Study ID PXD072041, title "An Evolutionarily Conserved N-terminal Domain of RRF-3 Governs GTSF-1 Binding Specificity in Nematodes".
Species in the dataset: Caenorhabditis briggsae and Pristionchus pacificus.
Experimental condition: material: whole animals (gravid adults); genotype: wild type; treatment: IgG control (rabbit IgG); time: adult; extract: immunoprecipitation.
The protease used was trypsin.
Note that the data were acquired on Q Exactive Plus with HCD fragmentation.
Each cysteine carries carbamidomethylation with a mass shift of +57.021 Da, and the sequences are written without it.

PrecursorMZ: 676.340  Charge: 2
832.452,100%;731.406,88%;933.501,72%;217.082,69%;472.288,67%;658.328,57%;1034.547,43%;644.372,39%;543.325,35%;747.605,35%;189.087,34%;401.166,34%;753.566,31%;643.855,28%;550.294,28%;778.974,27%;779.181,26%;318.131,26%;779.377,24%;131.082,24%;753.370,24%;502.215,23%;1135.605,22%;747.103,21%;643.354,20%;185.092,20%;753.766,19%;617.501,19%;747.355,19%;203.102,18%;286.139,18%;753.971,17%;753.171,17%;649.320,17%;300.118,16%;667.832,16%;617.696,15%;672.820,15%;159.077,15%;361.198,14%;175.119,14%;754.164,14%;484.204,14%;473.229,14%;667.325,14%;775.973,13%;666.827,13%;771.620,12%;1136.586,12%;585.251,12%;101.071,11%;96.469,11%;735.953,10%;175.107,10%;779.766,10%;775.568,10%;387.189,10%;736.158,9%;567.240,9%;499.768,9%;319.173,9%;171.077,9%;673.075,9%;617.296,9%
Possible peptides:
1. SETTTTSTAPVTR [99%]
Modifications: none
Matched intensity: 49%
Cleavages seen: 9 of 12
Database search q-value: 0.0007
From protein: Pqn-22 (WBGene00091797, A0A2A6C496)
Species: Pristionchus pacificus
Order not shown by the fragments: S1-E2, P10-T12
Ions assigned: 175.12 y1, 472.29 y4, 543.33 y5, 644.37 y6, 731.41 y7, 832.45 y8, 933.50 y9, 1034.55 y10, 1135.61 y11, 217.08 b2, 318.13 b3, 300.12 b3-H2O, 401.17 b4-H2O, 502.22 b5-H2O, 189.09 a2, 667.83 precursor-NH3++, 175.11 internal-TT-CO, 185.09 internal-TT-H2O, 203.10 internal-TT